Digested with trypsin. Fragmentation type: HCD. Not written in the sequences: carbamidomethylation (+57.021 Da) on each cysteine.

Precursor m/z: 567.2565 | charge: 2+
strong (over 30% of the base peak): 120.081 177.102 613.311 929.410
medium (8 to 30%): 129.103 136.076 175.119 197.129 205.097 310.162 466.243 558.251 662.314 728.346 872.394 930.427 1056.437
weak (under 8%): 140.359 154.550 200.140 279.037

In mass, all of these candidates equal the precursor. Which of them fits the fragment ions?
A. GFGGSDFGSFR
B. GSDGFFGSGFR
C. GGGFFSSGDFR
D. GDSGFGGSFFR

Candidate A.

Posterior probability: 99%
Peak identities:
mz,ion
175.119,y1
466.243,y4
613.311,y5
728.346,y6
872.394,y8
929.410,y9
205.097,b2
177.102,a2
558.251,p-H2O²⁺
120.081,immonium F